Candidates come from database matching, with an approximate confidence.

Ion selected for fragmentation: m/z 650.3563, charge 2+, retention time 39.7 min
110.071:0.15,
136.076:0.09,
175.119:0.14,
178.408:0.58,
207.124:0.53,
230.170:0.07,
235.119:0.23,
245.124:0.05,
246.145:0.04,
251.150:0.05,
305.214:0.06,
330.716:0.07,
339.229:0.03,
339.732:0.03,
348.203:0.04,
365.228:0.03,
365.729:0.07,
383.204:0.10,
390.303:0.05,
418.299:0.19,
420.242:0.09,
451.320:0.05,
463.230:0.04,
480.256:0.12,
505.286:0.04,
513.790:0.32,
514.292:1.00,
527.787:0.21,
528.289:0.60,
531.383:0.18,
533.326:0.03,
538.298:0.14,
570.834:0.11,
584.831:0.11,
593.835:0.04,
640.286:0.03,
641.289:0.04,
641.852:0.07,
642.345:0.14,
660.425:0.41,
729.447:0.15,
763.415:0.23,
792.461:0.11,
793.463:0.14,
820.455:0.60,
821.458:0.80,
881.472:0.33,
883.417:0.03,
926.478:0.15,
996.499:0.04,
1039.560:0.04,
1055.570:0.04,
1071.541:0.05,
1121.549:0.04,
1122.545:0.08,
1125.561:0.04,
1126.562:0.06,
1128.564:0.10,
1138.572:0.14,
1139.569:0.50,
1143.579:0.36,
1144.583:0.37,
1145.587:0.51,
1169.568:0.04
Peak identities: 246.145 -> y2+ | 383.204 -> y3+ | 480.256 -> y4+ | 640.286 -> y5+ | 418.299 -> b1+ | 531.383 -> b2+ | 660.425 -> b3+ | 820.455 -> b4+ | 527.787 -> b6++ | 463.230 -> y4-NH3+ | 390.303 -> a1+ | 792.461 -> a4+ | 110.071 -> immonium H | 305.214 -> cleaved tag
Ranking: {"[TMTpro]-LLEC[Carbamidomethyl]PHLN": 0.99}
Mods: a TMTpro tag on the N-terminus and carbamidomethylation on C4; Molecular formula: C51[13C]7H95N13[15N]2O16S; Theoretical neutral mass: 1298.6977 Da; Error: +0.2 ppm; Backbone bonds with an ion: 6 of 7; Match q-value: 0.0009; Observed mass: 1298.698 Da; Order not shown by the fragments: L7-N8

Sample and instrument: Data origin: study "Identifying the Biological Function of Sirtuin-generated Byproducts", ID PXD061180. The analysed material came from Homo sapiens. Conditions of this sample: strain: HCT116; material: cell lysate; extract: soluble fraction after 48-58 °C heat gradient; multiplexed treatments: water control, O-acetyl-ADP-ribose, ADP-ribose, nicotinamide, NAD, AMP (1 mM each). The enzyme used for digestion was trypsin. Fragment spectra were generated by HCD and measured on Orbitrap Fusion Lumos.